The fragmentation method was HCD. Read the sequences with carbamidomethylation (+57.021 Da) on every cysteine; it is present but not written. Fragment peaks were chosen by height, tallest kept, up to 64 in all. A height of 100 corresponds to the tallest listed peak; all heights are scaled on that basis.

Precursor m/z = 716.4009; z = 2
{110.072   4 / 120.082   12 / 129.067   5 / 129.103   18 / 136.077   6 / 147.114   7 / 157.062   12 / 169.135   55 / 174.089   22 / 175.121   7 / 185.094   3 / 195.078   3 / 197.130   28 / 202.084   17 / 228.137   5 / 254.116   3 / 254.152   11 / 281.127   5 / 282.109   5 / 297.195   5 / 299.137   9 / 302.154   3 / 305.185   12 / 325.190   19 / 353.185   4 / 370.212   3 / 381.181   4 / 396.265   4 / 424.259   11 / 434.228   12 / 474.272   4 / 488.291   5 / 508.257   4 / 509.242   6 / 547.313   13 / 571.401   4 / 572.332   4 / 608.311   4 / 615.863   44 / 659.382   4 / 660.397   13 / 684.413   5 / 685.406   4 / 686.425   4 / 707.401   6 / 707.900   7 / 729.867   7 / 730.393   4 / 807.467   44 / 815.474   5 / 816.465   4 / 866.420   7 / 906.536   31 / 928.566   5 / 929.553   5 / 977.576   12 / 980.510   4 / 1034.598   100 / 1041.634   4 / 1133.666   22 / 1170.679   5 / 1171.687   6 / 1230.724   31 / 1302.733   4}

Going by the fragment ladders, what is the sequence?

For the precursor at m/z 716.4009 in charge state 2+, the neutral mass is 1430.787 Da.

y ions: C-terminus first, starting mass water plus a proton (19.018):
y1 147.114: +128.096 = K
y3 305.185: +158.071 = a gap that fits A + S, or G + T (order open)
y4 434.228: +129.043 = E
y5 547.313: +113.085 = L/I
y6 660.397: +113.084 = L/I
y7 807.467: +147.070 = F
y8 906.536: +99.069 = V
y9 977.576: +71.040 = A
y10 1034.598: +57.022 = G
y11 1133.666: +99.068 = V
y12 1230.724: +97.058 = P
Remainder from the last y ion to MH+: 201.07 = a gap that fits N + S (order open)

b series, N-terminal end first, starting from the mass of a proton (1.007):
b2 202.084: +201.077 = a gap that fits N + S (order open)
b3 299.137: +97.053 = P

Result: [gap 201.077]PVGAVFLLE[gap 158.071]K, incomplete where a mass is shown. Each L may be isoleucine.

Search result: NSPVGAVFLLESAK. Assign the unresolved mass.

The gap of 201.077 is NS, calculated 201.075.
The gap of 158.071 is SA, calculated 158.069.
Whole peptide: calculated 1430.777 Da, measured 1430.787.

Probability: 99%
Peaks accounted for: 147.114 -> y1; 305.185 -> y3; 434.228 -> y4; 547.313 -> y5; 660.397 -> y6; 807.467 -> y7; 906.536 -> y8; 977.576 -> y9; 1034.598 -> y10; 1133.666 -> y11; 1230.724 -> y12; 615.863 -> y12^2; 659.382 -> y13^2; 202.084 -> b2; 299.137 -> b3; 129.103 -> y1-H2O; 281.127 -> b3-H2O; 282.109 -> b3-NH3; 381.181 -> b4-NH3; 508.257 -> b6-H2O; 509.242 -> b6-NH3; 608.311 -> b7-NH3; 174.089 -> a2; 707.401 -> parent-H2O^2; 129.067 -> int(GA); 169.135 -> int(PV-CO); 185.094 -> int(SP); 197.130 -> int(PV); 228.137 -> int(VGA); 254.152 -> int(PVG); 325.190 -> int(PVGA); 424.259 -> int(PVGAV); 120.082 -> Imm-F; 707.900 -> parent-H2O^2 isotope